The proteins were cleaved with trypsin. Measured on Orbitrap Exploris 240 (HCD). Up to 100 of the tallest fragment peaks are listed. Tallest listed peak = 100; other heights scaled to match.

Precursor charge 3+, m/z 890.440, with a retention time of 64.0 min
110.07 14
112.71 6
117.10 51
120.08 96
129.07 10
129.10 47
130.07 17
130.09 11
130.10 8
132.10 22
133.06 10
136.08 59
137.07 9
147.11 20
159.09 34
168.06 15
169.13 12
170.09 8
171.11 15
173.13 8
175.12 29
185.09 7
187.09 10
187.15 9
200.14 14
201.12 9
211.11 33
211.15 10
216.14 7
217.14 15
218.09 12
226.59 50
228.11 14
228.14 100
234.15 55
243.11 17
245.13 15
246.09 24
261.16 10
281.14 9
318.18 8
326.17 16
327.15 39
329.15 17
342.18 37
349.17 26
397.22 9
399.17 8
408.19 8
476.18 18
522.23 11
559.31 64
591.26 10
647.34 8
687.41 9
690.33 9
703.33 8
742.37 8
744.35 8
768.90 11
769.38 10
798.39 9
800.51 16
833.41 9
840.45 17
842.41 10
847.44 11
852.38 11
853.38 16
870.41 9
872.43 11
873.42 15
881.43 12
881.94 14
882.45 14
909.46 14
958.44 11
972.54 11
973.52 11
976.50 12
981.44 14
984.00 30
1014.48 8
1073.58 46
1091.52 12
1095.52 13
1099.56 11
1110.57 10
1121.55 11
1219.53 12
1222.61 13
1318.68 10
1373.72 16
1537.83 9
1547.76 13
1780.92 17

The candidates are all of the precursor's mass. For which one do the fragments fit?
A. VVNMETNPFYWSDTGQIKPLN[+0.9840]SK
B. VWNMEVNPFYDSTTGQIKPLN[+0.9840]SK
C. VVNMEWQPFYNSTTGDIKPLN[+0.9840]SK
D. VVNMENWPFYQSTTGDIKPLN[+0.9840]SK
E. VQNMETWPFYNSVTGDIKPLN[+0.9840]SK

Which one? E, VQNMETWPFYNSVTGDIKPLN[+0.9840]SK. Matched b and y ions by option: 5 for A, 5 for B, 7 for C, 7 for D and 13 for E.

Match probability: 99%
Peak assignments:
  228.14 b2
  120.08 imm(F)
  559.31 y5
  136.08 imm(Y)
  234.15 y2
  129.10 y1-H2O
  1073.58 y10
  342.18 b3
  159.09 imm(W)
  211.11 b2-NH3
  984.00 y17²⁺
  349.17 y3
  246.09 internal NM
  147.11 y1
  476.18 internal NMET
  243.11 internal QN
  1780.92 y16
  326.17 internal PLN[+0.9840]
  1373.72 y13
  245.13 internal PF
  217.14 internal PF-CO
  882.45 y16-NH3²⁺
  200.14 a2
  1095.52 b19-H2O²⁺
  218.09 internal NM-CO
  130.09 y1-NH3
  972.54 y9
  768.90 y14²⁺
  211.15 internal PL
  201.12 internal VT
  687.41 y6
  408.19 internal PFY
  173.13 internal VT-CO
  216.14 y2-H2O